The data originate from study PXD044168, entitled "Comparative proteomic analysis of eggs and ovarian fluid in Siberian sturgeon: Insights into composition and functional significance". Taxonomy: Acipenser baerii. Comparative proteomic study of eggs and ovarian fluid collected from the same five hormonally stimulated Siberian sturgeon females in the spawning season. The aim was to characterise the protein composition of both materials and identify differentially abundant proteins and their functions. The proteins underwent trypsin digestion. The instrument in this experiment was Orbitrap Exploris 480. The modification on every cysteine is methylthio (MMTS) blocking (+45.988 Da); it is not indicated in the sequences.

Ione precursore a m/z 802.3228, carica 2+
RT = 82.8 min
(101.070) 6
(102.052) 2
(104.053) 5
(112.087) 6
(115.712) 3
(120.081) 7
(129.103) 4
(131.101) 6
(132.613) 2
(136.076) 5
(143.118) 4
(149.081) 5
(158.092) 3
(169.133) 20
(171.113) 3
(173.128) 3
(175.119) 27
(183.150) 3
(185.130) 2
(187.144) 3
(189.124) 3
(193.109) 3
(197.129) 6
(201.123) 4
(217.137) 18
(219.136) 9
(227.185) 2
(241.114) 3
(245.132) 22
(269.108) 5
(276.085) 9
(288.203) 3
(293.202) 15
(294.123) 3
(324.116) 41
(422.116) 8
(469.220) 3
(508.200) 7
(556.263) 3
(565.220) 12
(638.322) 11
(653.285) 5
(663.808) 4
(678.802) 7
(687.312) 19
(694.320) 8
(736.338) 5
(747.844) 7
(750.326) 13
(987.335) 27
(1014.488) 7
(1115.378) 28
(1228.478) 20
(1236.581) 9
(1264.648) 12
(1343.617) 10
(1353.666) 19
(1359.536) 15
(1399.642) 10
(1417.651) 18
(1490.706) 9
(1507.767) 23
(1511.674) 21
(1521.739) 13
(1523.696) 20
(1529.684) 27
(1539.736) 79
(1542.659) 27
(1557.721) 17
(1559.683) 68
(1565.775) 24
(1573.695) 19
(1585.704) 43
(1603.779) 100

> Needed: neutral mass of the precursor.
1602.631 Da, the result of (m/z minus 1.00728) times 2.

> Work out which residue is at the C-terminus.
Arginine (R).

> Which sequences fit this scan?
LMMLQSCWGPSCR 99%

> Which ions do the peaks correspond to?
y_2 = 324.116 | y_9 = 1115.378 | y_1 = 175.119 | y_8 = 987.335 | b_2 = 245.132 | y_10 = 1228.478 | b_6-NH3 = 687.312 | a_2 = 217.137 | y_11 = 1359.536 | y_5 = 565.220 | y_4 = 508.200 | imm(Q) = 101.070 | imm(R-NH3) = 112.087 | imm(M) = 104.053 | y_1-NH3 = 158.092

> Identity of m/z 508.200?
The peak at m/z 508.200 is assigned to y_4, which represents the last 4 residues (PSCR), charge 1+.